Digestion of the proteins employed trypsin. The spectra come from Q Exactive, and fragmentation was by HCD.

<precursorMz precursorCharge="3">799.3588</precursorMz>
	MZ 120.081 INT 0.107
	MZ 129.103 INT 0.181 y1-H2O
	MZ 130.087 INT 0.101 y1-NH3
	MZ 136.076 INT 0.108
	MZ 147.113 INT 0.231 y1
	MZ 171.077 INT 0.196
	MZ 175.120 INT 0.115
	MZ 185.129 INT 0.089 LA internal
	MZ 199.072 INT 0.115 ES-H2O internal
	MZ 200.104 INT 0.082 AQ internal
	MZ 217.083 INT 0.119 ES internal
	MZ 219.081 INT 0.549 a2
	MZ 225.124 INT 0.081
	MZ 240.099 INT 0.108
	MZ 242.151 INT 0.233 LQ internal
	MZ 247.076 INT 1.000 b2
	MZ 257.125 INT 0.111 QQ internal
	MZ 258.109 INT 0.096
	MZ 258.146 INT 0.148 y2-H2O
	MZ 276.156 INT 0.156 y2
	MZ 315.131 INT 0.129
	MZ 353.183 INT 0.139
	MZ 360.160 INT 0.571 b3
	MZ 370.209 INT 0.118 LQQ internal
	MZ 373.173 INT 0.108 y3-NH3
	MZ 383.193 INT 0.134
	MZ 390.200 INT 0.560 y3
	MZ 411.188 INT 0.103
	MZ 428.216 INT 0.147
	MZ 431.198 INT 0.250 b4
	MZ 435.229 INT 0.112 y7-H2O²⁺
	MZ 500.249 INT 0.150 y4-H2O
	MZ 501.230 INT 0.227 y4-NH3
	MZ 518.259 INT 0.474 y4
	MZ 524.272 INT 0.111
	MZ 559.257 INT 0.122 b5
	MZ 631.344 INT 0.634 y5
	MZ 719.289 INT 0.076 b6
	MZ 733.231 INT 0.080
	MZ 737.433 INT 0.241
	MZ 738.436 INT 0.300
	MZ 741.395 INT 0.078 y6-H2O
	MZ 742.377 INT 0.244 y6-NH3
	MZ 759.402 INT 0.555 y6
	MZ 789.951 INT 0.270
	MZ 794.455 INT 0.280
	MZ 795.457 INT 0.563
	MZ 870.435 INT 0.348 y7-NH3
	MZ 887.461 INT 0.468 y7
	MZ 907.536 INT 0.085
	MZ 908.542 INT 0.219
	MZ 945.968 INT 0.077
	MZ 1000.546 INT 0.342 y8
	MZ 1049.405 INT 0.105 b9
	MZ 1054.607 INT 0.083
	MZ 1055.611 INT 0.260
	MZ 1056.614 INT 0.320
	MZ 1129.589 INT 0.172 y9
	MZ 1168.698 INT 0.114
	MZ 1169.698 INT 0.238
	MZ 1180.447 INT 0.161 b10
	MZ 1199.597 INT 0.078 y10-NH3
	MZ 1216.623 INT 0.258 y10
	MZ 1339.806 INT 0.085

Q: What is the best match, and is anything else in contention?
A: DMLAQC(cam)ESNMSELQQLQNEK (confident, 99%)

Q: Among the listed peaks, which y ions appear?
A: y1, y2, y3, y4, y5, y6, y7, y8, y9 and y10.

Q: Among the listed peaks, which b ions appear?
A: b2, b3, b4, b5, b6, b9 and b10.